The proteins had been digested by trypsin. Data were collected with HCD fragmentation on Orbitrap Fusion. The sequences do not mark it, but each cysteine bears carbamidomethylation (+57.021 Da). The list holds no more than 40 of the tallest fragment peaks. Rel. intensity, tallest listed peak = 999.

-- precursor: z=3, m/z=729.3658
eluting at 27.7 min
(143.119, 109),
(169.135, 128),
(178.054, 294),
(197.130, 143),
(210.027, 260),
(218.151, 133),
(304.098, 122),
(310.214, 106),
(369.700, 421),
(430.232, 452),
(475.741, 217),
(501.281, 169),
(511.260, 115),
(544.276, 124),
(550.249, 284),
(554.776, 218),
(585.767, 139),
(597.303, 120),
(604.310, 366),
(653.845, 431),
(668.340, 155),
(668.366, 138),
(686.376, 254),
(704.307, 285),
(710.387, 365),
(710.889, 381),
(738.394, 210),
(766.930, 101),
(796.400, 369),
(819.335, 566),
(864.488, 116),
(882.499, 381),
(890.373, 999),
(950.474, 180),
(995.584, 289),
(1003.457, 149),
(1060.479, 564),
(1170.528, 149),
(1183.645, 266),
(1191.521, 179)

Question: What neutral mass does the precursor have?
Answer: 2185.076 Da, calculated as (m/z − 1.00728) × 3.

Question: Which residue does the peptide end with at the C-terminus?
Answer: Lysine (K)

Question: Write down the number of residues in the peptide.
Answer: The peptide is 20 residues long.

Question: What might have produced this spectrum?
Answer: EKLDTVPVLMGIADCNPDAK - 0.99

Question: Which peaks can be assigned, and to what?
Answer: [(890.373, "y8"), (819.335, "y7"), (1060.479, "y10"), (430.232, "y4"), (882.499, "b8"), (995.584, "b9"), (704.307, "y6"), (1183.645, "b11"), (686.376, "b6"), (1191.521, "y11"), (1003.457, "y9"), (197.130, "int(VP)"), (668.366, "b6-18"), (218.151, "y2"), (169.135, "int(VP-28)"), (544.276, "y5"), (864.488, "b8-18"), (310.214, "int(PVL)")]

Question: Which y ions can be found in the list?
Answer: y2, y4, y5, y6, y7, y8, y9, y10 and y11.

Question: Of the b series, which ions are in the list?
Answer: b6, b8, b9 and b11.

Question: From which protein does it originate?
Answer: Homoserine dehydrogenase (hom, Q1Q4Z4, Kuenenia stuttgartiensis), residues 31 to 50.

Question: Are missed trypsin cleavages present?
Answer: Yes, 1: after K2.